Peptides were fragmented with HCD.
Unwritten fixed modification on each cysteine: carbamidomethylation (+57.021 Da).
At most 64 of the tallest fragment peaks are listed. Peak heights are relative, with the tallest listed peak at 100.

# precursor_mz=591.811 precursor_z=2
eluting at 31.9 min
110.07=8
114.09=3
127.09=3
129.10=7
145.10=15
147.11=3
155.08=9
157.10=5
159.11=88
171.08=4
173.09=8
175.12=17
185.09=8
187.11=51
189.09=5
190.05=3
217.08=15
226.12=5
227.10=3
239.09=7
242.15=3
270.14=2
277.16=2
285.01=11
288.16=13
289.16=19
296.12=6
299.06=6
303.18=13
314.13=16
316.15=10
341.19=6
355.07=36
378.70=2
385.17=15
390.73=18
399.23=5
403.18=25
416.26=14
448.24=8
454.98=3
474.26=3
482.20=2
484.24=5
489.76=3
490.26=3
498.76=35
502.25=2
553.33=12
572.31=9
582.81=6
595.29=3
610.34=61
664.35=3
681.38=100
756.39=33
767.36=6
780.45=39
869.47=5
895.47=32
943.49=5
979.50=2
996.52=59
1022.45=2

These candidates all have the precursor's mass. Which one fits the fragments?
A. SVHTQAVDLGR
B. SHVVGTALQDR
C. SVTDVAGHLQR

SVTDVAGHLQR, choice C. In terms of matched b and y ions, the counts are 4 for A, 1 for B and 17 for C.

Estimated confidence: 99%
Peak assignments: y1 = 175.12 | y2 = 303.18 | y3 = 416.26 | y5 = 610.34 | y6 = 681.38 | y6²⁺ = 341.19 | y7 = 780.45 | y7²⁺ = 390.73 | y8 = 895.47 | y8²⁺ = 448.24 | y9 = 996.52 | y9²⁺ = 498.76 | b2 = 187.11 | b3 = 288.16 | b4 = 403.18 | b5 = 502.25 | b8 = 767.36 | y6-NH3 = 664.35 | y9-NH3 = 979.50 | y9-H2O²⁺ = 489.76 | b3-H2O = 270.14 | b4-H2O = 385.17 | b5-H2O = 484.24 | a2 = 159.11 | a5 = 474.26 | prec-H2O²⁺ = 582.81 | internal-TD-CO = 189.09 | internal-TD = 217.08 | internal-LQ = 242.15 | internal-VTD = 316.15 | imm(H) = 110.07 | y9-H2O²⁺ M+1 = 490.26